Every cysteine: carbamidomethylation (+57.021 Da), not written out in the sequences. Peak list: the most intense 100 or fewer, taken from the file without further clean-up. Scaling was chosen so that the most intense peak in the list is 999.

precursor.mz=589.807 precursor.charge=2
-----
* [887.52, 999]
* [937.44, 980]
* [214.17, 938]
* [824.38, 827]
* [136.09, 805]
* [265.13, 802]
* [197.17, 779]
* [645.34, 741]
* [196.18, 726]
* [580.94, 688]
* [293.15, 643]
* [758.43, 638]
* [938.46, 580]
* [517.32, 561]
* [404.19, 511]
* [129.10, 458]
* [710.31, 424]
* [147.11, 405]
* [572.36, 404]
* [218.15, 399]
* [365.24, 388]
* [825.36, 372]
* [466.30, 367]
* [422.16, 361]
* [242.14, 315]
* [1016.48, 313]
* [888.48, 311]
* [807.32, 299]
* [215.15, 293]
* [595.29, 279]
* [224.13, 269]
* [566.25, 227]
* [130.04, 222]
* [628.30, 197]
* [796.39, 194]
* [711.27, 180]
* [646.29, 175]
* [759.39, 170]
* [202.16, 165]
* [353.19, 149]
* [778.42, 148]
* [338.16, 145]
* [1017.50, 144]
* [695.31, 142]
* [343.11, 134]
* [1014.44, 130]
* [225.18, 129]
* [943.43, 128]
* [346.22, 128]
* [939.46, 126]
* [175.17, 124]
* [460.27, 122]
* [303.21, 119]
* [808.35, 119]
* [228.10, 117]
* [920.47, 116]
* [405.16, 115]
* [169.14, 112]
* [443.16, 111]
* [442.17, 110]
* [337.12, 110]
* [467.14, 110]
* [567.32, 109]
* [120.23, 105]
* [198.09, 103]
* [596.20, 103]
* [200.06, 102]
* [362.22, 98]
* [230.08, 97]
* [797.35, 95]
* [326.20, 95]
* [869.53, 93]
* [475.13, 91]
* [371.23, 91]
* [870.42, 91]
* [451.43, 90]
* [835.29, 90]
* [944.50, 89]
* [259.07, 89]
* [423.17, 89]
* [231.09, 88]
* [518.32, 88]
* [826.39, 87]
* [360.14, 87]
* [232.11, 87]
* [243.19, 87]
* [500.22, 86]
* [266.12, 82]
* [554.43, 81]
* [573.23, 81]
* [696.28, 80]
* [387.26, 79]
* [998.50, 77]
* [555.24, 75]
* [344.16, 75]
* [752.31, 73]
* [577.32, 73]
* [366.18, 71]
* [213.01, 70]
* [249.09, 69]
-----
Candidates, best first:
  QILNDETFAK (99%)
Elemental formula: C52H83N13O18; Calculated mass: 1177.5979 Da; Protein: D-3-phosphoglycerate dehydrogenase (LOC101246616, A0A3Q7FRB5); Measured neutral mass: 1177.599 Da; Order not fixed by the main ion series: Q1-I2
Interpreted peaks: y1+ 147.11, y2+ 218.15, y3+ 365.24, y4+ 466.30, y5+ 595.29, y6+ 710.31, y7+ 824.38, y8+ 937.44, b2+ 242.14, y1-H2O+ 129.10, y5-H2O+ 577.32, y7-NH3+ 807.32, y8-NH3+ 920.47, b2-H2O+ 224.13, b3-NH3+ 338.16, b5-H2O+ 566.25, b6-H2O+ 695.31, b7-H2O+ 796.39, b8-H2O+ 943.43, b9-H2O+ 1014.44, a2+ 214.17, precursor-H2O++ 580.94, y3+ isotope 366.18, y4+ isotope 467.14, y5+ isotope 596.20, y6+ isotope 711.27, y7-NH3+ isotope 808.35, y7+ isotope 825.36, y8+ isotope 938.46, b8-H2O+ isotope 944.50

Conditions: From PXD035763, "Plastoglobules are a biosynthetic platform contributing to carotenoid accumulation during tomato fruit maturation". The sample under study is from Solanum lycopersicum. Conditions of this sample: strain: Micro-Tom; material: fruit plastoglobules. Digest: trypsin. Measurements were performed with Orbitrap Exploris 480 as the instrument. Low-resolution MS/MS; allow 0.5 m/z on fragment masses.